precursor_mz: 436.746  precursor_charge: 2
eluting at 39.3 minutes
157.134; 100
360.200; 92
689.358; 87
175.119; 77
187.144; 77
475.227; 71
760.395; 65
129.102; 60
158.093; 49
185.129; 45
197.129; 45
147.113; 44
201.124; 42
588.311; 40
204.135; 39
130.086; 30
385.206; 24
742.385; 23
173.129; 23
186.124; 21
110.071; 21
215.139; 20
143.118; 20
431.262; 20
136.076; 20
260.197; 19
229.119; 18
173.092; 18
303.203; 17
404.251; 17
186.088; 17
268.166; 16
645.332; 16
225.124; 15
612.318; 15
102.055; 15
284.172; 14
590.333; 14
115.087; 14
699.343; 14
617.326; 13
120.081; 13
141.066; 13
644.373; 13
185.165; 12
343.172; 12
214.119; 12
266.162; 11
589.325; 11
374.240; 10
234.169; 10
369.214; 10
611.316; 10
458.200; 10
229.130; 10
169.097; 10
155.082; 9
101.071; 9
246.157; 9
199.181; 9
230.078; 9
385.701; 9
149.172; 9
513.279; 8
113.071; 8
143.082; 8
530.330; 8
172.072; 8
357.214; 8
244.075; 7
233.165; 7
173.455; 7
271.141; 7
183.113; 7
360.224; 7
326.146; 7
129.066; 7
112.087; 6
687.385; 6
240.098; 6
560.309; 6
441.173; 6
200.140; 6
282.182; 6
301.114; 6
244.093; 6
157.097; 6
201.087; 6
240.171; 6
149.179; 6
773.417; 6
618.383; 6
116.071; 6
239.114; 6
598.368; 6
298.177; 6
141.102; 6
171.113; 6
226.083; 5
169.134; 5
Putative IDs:
1) VENVGNLK | strong
Modifications: none; Formula: C37H65N11O13; Calculated mass: 871.4763 Da; Share of listed intensity explained: 16%; Cleavages seen: 7 of 7; Protein's organism: Fusobacterium nucleatum; Residues whose order the peaks leave open: none
Marked peaks:
y1 147.113
y2 260.197
y3 374.240
y4 431.262
y5 530.330
y6 644.373
y7 773.417
b2 229.119
y1-H2O 129.102
y1-NH3 130.086
y3-NH3 357.214
a2 201.124
E immonium 102.055

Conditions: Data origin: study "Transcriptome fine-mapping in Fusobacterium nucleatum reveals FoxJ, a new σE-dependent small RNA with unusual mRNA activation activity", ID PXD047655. Derived from Fusobacterium nucleatum subsp. nucleatum ATCC 23726. The sample: strain: ATCC 23726; material: cells; genome: NZ_CP028109.1. The digesting enzyme was trypsin. Run on Orbitrap Fusion, fragmented with HCD.